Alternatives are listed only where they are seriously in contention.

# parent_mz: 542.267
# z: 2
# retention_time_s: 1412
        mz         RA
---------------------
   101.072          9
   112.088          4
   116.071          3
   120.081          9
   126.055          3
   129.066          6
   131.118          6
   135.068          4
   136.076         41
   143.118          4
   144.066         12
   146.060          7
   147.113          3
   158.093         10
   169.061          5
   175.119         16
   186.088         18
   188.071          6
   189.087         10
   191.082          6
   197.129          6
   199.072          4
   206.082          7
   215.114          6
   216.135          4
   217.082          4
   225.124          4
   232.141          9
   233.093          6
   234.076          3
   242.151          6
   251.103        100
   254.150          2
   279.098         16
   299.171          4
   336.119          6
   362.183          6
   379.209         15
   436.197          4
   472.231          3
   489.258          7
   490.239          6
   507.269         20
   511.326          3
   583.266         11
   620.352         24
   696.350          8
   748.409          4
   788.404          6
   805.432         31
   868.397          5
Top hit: DYGQIQFGR - 99%
Calculated mass: 1082.5145 Da
Share of listed intensity explained: 71%
Order taken from the database: D1-Y2
Interpreted peaks:
251.103,a2
136.076,imm(Y)
805.432,y7
620.352,y5
507.269,y4
186.088,internal GQ
175.119,y1
279.098,b2
379.209,y3
158.093,y1-NH3
120.081,imm(F)
101.072,imm(Q)
232.141,y2
489.258,y4-H2O
242.151,internal QI
215.114,y2-NH3
362.183,y3-NH3
490.239,y4-NH3
336.119,b3
788.404,y7-NH3
112.088,imm(R-NH3)
748.409,y6
299.171,internal GQI

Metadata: Digestion enzyme: trypsin. The data come from Q Exactive.